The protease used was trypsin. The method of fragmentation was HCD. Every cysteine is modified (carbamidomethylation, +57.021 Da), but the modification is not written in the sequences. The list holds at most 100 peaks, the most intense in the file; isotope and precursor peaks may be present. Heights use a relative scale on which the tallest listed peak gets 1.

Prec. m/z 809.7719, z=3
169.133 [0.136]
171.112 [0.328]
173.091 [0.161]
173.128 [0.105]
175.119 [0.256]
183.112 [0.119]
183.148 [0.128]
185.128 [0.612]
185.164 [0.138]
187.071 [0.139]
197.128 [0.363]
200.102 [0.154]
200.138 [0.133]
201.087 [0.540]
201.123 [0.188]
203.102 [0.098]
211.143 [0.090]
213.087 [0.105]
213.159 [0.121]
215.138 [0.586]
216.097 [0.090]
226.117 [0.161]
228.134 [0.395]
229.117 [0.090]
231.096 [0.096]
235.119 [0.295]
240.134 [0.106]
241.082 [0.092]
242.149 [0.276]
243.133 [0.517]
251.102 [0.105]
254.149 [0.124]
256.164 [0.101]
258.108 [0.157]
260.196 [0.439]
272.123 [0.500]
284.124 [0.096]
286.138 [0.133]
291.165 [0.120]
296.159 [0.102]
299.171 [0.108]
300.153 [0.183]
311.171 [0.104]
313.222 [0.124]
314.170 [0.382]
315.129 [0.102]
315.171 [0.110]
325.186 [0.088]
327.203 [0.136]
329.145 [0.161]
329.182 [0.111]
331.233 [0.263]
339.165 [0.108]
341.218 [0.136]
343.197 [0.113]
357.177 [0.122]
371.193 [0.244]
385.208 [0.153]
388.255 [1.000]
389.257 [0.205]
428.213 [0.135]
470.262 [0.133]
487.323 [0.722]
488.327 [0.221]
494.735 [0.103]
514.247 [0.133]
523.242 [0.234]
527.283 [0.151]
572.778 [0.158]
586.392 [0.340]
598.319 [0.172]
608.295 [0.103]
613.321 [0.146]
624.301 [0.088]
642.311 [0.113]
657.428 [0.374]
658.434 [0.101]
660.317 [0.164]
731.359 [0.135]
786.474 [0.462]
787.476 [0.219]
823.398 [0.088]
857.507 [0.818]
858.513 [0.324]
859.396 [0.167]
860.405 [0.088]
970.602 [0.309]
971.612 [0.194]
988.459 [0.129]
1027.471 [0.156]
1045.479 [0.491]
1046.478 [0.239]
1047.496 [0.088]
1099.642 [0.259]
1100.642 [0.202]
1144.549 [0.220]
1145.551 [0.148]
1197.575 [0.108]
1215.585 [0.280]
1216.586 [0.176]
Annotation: y2 (260.20), y3 (331.23), y4 (388.26), y5 (487.32), y6 (586.39), y7 (657.43), y8 (786.47), y9 (857.51), y10 (970.60), y11 (1099.64), b2 (171.11), b3 (242.15), b4 (329.18), b7 (660.32), b8 (731.36), b10 (988.46), b11 (1045.48), b12 (1144.55), b13 (1215.59), y3-H2O (313.22), b4-H2O (311.17), b7-H2O (642.31), b11-H2O (1027.47), b13-H2O (1197.58), GAS internal (216.10), GVA internal (228.13), VVG internal (256.16), AEA internal (272.12), EGV internal (286.14), AIE-H2O internal (296.16), EAV internal (300.15), AIE internal (314.17), QEG internal (315.13), AVVG internal (327.20), EAQ internal (329.15), GVAI internal (341.22), EGVA internal (357.18), AEAV internal (371.19), IAEA internal (385.21), AIE internal isotope (315.17), y4 isotope (389.26), y5 isotope (488.33), y7 isotope (658.43), y8 isotope (787.48), y9 isotope (858.51), y10 isotope (971.61), b11 isotope (1046.48), y11 isotope (1100.64), b12 isotope (1145.55), b13 isotope (1216.59)
Plausible peptides:
1. LGASTTEAQEGVAIEIAEAVVGALK, 99%
Molecular formula: C105H179N27O38; Theoretical neutral mass: 2426.2904 Da; Precursor error: +1.4 ppm; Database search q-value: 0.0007; Order not fixed by the main ion series: L1-G2, T5-E7, Q9-E10, L24-K25